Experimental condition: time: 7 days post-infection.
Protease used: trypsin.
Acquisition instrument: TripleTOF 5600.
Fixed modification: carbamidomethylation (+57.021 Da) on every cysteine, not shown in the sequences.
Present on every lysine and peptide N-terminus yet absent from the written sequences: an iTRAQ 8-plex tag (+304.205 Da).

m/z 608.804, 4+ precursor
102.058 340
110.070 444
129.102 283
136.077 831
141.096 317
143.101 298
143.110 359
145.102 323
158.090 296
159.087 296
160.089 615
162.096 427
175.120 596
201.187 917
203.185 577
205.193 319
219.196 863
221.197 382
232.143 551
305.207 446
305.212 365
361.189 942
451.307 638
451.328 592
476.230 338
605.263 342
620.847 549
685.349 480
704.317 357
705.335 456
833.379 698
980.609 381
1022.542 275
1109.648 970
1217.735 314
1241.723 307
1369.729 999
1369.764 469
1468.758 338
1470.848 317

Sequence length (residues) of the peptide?
Its length is 15 residues.

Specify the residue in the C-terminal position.
Arginine (R).

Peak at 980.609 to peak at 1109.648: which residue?
Observed difference: 129.039. Matching residue: glutamate (E). Residue mass: 129.043.

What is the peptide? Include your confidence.
KNEEMEVMEVEDEGR
Probability correct: 0.99

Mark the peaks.
175.12 y(1), 232.14 y(2), 361.19 y(3), 605.26 y(5), 704.32 y(6), 833.38 y(7), 980.61 b(3), 1109.65 b(4), 620.85 b(5)++, 1369.73 b(6), 158.09 y(1)-NH3

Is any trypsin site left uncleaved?
1, located after K1.

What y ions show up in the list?
y1, y2, y3, y5, y6 and y7.

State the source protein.
Micro-fibrillar-associated protein 1 C-terminal domain-containing protein (MFAP1, A0ABI8ABE1), residues 160 to 174.